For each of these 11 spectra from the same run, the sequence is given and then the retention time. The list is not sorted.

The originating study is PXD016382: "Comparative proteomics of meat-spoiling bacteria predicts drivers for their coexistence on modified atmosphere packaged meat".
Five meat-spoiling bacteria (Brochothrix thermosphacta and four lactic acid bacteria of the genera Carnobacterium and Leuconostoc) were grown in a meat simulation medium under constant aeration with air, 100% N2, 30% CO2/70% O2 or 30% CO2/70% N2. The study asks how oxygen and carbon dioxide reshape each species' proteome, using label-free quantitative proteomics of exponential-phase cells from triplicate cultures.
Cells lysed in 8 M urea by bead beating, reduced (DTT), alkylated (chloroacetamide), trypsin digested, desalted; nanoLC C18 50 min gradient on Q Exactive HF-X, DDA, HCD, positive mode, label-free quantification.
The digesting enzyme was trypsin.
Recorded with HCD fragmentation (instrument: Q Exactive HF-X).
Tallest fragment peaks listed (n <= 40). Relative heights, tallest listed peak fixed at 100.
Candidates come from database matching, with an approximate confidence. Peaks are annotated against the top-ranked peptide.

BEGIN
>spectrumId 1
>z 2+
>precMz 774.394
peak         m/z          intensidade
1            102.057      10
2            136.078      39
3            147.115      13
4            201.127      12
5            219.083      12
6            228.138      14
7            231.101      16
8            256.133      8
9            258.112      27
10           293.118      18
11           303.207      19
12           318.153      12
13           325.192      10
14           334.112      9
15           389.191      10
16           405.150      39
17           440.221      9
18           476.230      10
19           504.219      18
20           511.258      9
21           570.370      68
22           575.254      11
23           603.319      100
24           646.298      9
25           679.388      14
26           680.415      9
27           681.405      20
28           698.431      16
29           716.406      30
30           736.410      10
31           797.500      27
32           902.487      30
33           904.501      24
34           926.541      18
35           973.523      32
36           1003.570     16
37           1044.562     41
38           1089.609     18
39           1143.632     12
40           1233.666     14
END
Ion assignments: y1 +K = 147.115; y6 = 603.319; y7 +L = 716.406; y8 +W = 902.487; y9 +A = 973.523; y10 +A = 1044.562; y11 +V = 1143.632; b3 +ADA = 258.112; b4 +M[Oxidation] = 405.150; b5 +V = 504.219; b6 +A = 575.254; b7 +A = 646.298; b5-CH4SO = 440.221; b6-CH4SO = 511.258; internal AM[Oxidation] = 219.083; internal AM[Oxidation]V = 318.153; internal LPN = 325.192; internal DAM[Oxidation] = 334.112; internal AM[Oxidation]VA = 389.191
Plausible peptides:
1. ADAM[Oxidation]VAAWLPNTSGK - 0.99
tR = 49.2 min

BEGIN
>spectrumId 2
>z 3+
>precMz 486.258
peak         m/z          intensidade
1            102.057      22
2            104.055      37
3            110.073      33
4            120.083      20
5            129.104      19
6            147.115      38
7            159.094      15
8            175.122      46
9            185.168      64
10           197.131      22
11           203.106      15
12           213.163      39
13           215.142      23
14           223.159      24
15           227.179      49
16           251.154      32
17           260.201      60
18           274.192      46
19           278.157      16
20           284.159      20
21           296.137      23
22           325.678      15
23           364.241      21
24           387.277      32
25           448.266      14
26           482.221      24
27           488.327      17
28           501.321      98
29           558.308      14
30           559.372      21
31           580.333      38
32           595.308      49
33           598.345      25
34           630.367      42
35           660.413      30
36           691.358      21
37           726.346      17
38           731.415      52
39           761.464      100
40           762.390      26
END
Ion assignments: y1 +R = 175.122; y2 +V = 274.192; y3 +I = 387.277; y4 +N = 501.321; y5 +E = 630.367; y6 +T = 731.415; b3 +TGH = 296.137; b4 +W = 482.221; b5 +L = 595.308; b6 +M = 726.346; imm. E = 102.057; imm. M = 104.055; imm. H = 110.073; imm. W = 159.094
Plausible peptides:
1. TGHWLMTENIVR - 0.99
tR = 47.0 min

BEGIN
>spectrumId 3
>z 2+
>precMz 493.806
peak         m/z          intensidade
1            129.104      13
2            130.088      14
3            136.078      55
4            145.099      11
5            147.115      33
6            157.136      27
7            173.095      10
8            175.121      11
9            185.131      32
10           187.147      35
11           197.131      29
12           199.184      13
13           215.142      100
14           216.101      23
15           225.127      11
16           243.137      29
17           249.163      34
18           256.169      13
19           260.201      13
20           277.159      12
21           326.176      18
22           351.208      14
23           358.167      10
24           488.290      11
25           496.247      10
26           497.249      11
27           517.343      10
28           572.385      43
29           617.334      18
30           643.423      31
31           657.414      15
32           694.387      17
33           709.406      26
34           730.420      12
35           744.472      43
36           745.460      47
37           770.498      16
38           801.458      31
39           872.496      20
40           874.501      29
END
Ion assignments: y1 +K = 147.115; y2 +I = 260.201; y5 +AQL = 572.385; y6 +A = 643.423; y7 +T = 744.472; b2 +EL = 243.137; y1-H2O = 129.104; y1-NH3 = 130.088; b2-H2O = 225.127; b3-H2O = 326.176; b7-H2O = 709.406; a2 = 215.142
Plausible peptides:
1. ELTAAQLIK - 0.99
Likely co-fragmented peptide: IAALELAER (2+), giving y1 = 175.121; b2 = 185.131; b3 = 256.169; y4 = 488.290; y5 = 617.334; y6 = 730.420; y7 = 801.458; y8 = 872.496
tR = 45.9 min

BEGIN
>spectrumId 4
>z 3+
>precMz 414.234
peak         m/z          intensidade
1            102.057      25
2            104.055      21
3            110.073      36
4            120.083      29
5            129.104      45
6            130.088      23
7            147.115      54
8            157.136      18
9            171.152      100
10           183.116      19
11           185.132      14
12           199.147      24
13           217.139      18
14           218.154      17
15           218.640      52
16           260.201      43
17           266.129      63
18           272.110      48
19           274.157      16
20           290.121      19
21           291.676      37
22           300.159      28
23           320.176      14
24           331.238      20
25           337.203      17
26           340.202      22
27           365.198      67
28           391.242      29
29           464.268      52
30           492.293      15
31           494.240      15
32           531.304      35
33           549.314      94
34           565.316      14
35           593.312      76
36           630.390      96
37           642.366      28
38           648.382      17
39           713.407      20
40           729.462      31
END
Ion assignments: y1 +K = 147.115; y2 +I = 260.201; y3 +M = 391.242; y4 +T = 492.293; y5 +G = 549.314; y6 +V = 648.382; b3 +GAH = 266.129; b4 +V = 365.198; b5 +V = 464.268; b6 +E = 593.312; y1-H2O = 129.104; y1-NH3 = 130.088; y5-H2O = 531.304; a4 = 337.203; a6 = 565.316; internal VV-CO = 171.152; internal VV = 199.147; internal GTM-H2O = 272.110; internal GTM = 290.121; imm. E = 102.057; imm. M = 104.055; imm. H = 110.073
Plausible peptides:
1. GAHVVEVGTMIK - 0.99
tR = 40.0 min

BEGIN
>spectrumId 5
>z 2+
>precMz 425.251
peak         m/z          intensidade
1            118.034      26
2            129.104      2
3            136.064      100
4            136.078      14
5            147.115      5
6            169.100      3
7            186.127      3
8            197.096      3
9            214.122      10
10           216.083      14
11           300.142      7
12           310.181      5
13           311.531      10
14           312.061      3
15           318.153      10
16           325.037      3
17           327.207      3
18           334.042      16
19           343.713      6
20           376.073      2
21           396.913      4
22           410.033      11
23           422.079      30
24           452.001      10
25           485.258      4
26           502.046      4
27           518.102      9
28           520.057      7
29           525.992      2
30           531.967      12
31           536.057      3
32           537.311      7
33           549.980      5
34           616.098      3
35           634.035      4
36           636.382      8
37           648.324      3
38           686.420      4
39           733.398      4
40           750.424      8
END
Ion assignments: y1 +K = 147.115; y2 +Y = 310.181; y4 +LN = 537.311; y5 +V = 636.382; y6 +N = 750.424; b2 +VN = 214.122; y1-H2O = 129.104; y6-NH3 = 733.398; b2-NH3 = 197.096; a2 = 186.127; imm. Y = 136.078
Plausible peptides:
1. VNVLNYK - 0.99
tR = 39.3 min

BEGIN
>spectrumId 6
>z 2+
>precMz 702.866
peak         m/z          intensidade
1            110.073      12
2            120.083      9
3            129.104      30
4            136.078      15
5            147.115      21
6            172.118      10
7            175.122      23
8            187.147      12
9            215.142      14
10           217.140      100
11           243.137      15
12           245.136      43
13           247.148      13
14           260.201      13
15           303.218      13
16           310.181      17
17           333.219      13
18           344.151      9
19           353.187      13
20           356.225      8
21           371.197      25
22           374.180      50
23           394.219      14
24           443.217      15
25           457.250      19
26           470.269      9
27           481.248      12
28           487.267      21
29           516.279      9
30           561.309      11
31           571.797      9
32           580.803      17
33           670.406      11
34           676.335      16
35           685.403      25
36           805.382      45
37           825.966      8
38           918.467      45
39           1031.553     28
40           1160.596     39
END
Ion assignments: y1 +R = 175.122; y2 +K = 303.218; y4 +EE = 561.309; y5 +D = 676.335; y6 +E = 805.382; y7 +I = 918.467; y8 +L = 1031.553; y8^2+ = 516.279; y9 +E = 1160.596; y9^2+ = 580.803; b2 +MI = 245.136; b3 +E = 374.180; b4 +L = 487.267; y9-H2O^2+ = 571.797; a2 = 217.140; internal IE-CO = 215.142; internal IE = 243.137; internal IEL = 356.225
Plausible peptides:
1. MIELIEDEEKR - 0.99
tR = 43.9 min

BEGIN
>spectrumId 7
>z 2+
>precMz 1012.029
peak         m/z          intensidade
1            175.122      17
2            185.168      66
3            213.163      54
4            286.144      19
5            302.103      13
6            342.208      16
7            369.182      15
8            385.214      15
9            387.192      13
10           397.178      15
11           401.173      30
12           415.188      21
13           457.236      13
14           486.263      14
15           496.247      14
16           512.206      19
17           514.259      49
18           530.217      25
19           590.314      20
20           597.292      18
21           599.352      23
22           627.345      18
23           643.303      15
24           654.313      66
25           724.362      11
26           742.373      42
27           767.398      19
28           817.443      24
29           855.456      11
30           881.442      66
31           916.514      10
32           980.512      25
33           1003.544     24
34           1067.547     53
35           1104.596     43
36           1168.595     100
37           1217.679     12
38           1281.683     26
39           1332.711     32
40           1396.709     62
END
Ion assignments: y1 +R = 175.122; y5 = 597.292; y6 +G = 654.313; y7 +I = 767.398; y8 +N = 881.442; y9 +V = 980.512; y10 +S = 1067.547; y11 +T = 1168.595; y12 +I = 1281.683; y13 +D = 1396.709; b2 +VI = 213.163; b3 +E = 342.208; b4 +D = 457.236; b5 +G = 514.259; b6 +I = 627.345; b7 +D = 742.373; b8 +I = 855.456; y6-CH4SO = 590.314; y8-CH4SO = 817.443; y9-CH4SO = 916.514; y10-CH4SO = 1003.544; y11-CH4SO = 1104.596; y12-CH4SO = 1217.679; y13-CH4SO = 1332.711; b5-H2O = 496.247; b7-H2O = 724.362; a2 = 185.168; a5 = 486.263; a6 = 599.352; internal DGI = 286.144; internal EDG = 302.103; internal DGID = 401.173; internal IEDG = 415.188
Plausible peptides:
1. VIEDGIDITSVNIGGM[Oxidation]AFR - 0.99
tR = 56.4 min

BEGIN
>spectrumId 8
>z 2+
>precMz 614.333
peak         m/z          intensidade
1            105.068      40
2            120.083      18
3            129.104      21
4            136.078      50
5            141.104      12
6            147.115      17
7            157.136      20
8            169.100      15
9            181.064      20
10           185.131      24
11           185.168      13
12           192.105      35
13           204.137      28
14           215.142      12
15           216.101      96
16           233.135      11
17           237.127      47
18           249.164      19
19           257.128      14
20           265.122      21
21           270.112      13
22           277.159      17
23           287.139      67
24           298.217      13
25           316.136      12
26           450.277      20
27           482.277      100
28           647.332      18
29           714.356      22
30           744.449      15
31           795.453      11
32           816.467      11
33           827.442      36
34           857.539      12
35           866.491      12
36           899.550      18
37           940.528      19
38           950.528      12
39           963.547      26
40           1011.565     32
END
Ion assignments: y1 +K = 147.115; y2 +G = 204.137; y7 = 795.453; y8 +A = 866.491; y9 +P = 963.547; y9^2+ = 482.277; b2 +YT = 265.122; y1-H2O = 129.104; y9-CH4SO = 899.550; y9-CH4SO^2+ = 450.277; a2 = 237.127; internal IAI = 298.217; internal PAM[Oxidation] = 316.136; internal PAM[Oxidation]FIA = 647.332; imm. F = 120.083; imm. Y = 136.078
Plausible peptides:
1. YTPAM[Oxidation]FIAIGK - 0.99
tR = 51.4 min

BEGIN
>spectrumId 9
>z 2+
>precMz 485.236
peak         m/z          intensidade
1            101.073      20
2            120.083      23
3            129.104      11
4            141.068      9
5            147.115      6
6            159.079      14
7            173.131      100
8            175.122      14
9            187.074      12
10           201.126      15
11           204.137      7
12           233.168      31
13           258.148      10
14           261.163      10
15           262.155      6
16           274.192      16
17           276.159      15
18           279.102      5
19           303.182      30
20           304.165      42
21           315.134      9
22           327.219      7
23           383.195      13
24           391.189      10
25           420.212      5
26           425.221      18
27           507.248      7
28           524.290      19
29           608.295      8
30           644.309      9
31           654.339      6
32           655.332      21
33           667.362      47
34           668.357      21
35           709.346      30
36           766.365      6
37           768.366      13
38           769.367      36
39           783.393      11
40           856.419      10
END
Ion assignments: y1 +R = 175.122; y2 +S = 262.155; y3 +Y = 425.221; y4 +V = 524.290; y5 +M = 655.332; y6 +Q = 783.393; b2 +GE = 187.074; b3 +Q = 315.134; y6-NH3 = 766.365; y6-H2O^2+ = 383.195; a2 = 159.079; imm. Q = 101.073
Plausible peptides:
1. GEQMVYSR - 0.99
tR = 29.7 min

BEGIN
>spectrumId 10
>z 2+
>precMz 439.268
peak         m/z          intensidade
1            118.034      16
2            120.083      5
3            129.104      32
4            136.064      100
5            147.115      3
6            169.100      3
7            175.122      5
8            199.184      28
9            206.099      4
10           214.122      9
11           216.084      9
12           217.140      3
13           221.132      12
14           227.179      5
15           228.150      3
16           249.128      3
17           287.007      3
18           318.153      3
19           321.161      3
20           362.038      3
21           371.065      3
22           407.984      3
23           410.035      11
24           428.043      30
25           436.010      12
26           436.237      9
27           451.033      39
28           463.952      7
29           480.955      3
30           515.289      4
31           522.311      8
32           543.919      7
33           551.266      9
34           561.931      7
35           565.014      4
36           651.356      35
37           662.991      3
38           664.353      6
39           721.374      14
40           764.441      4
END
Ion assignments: y1 +R = 175.122; y4 +AIY = 522.311; y5 +E = 651.356; y6 +I = 764.441; b2 +LI = 227.179; y2-NH3 = 321.161; a2 = 199.184
Plausible peptides:
1. LIEAIYR - 0.98
tR = 42.5 min

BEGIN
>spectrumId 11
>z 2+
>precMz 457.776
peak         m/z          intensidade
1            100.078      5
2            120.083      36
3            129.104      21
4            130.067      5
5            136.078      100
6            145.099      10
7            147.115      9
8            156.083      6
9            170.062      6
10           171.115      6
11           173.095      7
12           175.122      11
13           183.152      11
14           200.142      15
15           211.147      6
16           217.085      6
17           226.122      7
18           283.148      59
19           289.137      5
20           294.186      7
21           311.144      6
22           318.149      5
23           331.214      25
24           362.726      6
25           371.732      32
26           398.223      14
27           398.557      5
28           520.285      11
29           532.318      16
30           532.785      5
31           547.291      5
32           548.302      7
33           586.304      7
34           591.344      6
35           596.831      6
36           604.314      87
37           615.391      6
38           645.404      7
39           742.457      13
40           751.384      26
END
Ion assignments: y1 +K = 147.115; y5 = 532.318; y6 +L = 645.404; y7 +P = 742.457; y7^2+ = 371.732; b2 +AT = 173.095; y1-H2O = 129.104; y7-H2O^2+ = 362.726; a2 = 145.099
Plausible peptides:
1. ATPLTGLNK - 0.99
tR = 36.1 min